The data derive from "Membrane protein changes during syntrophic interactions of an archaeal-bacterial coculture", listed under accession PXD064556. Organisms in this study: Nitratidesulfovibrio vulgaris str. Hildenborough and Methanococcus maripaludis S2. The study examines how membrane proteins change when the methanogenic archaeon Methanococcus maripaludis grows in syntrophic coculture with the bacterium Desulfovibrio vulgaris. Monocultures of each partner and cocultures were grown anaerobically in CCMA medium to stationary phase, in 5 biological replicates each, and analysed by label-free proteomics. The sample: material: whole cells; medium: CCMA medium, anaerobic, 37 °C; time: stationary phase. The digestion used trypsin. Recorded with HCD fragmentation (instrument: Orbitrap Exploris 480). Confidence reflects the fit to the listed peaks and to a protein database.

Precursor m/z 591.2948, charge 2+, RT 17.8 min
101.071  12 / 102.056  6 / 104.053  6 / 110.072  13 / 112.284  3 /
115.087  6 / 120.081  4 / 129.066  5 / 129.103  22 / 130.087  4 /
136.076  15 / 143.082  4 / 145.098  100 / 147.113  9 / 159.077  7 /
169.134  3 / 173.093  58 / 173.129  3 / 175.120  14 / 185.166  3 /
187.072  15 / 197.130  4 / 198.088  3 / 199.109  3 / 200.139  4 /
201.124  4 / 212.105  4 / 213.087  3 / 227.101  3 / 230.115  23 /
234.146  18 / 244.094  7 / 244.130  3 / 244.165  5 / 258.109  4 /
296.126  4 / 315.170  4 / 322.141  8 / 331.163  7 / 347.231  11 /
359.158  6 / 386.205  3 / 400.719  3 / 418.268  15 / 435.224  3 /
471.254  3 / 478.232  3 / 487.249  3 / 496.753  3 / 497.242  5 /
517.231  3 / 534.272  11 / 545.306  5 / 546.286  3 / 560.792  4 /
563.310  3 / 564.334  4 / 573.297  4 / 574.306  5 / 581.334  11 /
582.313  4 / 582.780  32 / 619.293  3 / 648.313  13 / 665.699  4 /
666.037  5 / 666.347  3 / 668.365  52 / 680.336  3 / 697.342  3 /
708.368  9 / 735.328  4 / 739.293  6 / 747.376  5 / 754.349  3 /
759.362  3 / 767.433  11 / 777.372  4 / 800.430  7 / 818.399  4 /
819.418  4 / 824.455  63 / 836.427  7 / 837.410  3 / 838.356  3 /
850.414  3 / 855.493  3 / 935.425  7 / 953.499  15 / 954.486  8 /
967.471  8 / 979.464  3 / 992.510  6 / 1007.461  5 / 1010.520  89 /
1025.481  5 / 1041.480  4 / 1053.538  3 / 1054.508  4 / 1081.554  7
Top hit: RAASFDVMER (very likely, 90%)
PTMs: none | Error: +7.7 ppm | Backbone bonds with an ion: 4 of 9 | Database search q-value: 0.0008 | From protein: Phage shock protein A (pspA, Q726W8) | Protein positions: 158-167 | Taxon: Nitratidesulfovibrio vulgaris | Residues whose order the peaks leave open: A2-D6, M8-E9
Peak annotations: 175.120: y_1+ +R; 534.272: y_4+ +VME; 1025.481: y_9+; 648.313: b_6+; 747.376: b_7+ +V; 1007.461: b_9+ +ME; 979.464: a_9+; 582.780: parent-NH3++; 102.056: immonium E; 104.053: immonium M; 120.081: immonium F